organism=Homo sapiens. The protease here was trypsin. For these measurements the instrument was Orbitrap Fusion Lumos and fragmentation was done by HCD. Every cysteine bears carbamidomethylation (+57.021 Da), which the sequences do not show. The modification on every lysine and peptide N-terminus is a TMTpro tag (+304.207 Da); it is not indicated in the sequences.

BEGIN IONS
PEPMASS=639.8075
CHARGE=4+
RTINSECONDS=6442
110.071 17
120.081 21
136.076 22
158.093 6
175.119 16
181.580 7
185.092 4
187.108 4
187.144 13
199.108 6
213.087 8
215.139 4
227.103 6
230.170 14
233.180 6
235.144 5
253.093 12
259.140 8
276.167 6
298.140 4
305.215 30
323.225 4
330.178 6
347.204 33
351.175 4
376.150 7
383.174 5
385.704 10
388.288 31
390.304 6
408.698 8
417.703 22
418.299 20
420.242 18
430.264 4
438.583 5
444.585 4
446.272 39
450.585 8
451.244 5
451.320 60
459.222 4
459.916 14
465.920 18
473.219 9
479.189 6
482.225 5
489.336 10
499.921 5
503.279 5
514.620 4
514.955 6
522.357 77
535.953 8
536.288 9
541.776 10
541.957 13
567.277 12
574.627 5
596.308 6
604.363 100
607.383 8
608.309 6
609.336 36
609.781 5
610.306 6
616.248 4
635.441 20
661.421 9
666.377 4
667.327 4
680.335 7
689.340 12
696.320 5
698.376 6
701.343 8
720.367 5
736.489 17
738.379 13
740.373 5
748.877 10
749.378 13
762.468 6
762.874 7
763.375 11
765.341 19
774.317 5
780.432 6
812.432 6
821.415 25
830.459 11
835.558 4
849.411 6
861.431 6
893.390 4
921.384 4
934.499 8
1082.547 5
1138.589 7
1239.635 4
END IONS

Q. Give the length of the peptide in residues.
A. Length: 19 residues.

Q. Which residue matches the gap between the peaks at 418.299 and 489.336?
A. Gap: 71.037 | Match: alanine (A) | Residue mass: 71.037

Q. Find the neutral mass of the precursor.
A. 2555.201 Da, which is the difference m/z − 1.00728 multiplied by 4.

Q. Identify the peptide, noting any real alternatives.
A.
* IADPEHDHTGFLT[Phospho]EYVATR (99%)

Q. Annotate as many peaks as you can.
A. immonium H 110.071, immonium F 120.081, immonium Y 136.076, y1-NH3 158.093, y1 175.119, y2-NH3 259.140, y2 276.167, cleaved tag 305.215, y3-NH3 330.178, y3 347.204, a1 390.304, b1 418.299, y4 446.272, internal-DPEH 479.189, b2 489.336, b7^2 541.776, b3 604.363, y5 609.336, y10-H2O^2 609.781, b8^2 610.306, internal-PEHDH 616.248, b10-H2O^2 680.335, b10^2 689.340, y6-H2O 720.367, y6 738.379, b11^2 762.874, b11^2 isotope 763.375, y7-H3PO4 821.415, b5 830.459, y8-H3PO4 934.499, b7 1082.547, y10-H3PO4 1138.589, y11-H3PO4 1239.635

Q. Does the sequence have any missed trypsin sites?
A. No.

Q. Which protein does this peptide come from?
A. Mitogen-activated protein kinase 3 (MAPK3, P27361), residues 190 to 208.